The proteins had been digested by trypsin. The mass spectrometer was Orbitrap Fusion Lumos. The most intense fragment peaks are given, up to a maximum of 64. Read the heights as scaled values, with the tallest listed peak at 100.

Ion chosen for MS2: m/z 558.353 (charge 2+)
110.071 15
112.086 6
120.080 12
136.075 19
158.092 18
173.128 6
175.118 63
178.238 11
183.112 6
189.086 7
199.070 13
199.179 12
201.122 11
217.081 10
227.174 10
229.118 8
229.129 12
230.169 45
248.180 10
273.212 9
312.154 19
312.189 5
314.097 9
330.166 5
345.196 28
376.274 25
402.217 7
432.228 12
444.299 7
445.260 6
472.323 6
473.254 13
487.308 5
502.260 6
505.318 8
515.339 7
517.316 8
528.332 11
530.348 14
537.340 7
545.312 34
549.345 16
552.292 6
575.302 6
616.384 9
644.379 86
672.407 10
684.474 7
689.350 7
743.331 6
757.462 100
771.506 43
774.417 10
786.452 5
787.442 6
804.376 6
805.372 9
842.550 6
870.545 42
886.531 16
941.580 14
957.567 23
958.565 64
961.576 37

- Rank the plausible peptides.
  [TMT6plex]-DSLVLLAR, almost certain

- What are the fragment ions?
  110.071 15 ?
112.086 6 imm. R-NH3
120.080 12 ?
136.075 19 ?
158.092 18 y1-NH3
173.128 6 int SL-CO
175.118 63 y1
178.238 11 ?
183.112 6 int SL-H2O
189.086 7 ?
199.070 13 ?
199.179 12 int LL-CO
201.122 11 int SL
217.081 10 ?
227.174 10 int LL
229.118 8 ?
229.129 12 y2-NH3
230.169 45 cleaved tag
248.180 10 ?
273.212 9 ?
312.154 19 ?
312.189 5 ?
314.097 9 ?
330.166 5 ?
345.196 28 b1
376.274 25 ?
402.217 7 ?
432.228 12 b2
444.299 7 ?
445.260 6 ?
472.323 6 y4
473.254 13 ?
487.308 5 ?
502.260 6 ?
505.318 8 ?
515.339 7 ?
517.316 8 a3
528.332 11 ?
530.348 14 ?
537.340 7 ?
545.312 34 b3
549.345 16 precursor-H2O(2+)
552.292 6 ?
575.302 6 ?
616.384 9 a4
644.379 86 b4
672.407 10 ?
684.474 7 y6
689.350 7 ?
743.331 6 ?
757.462 100 b5
771.506 43 y7
774.417 10 ?
786.452 5 ?
787.442 6 ?
804.376 6 ?
805.372 9 ?
842.550 6 a6
870.545 42 b6
886.531 16 ?
941.580 14 b7
957.567 23 ?
958.565 64 ?
961.576 37 ?

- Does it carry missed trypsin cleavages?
  Missed cleavages: none.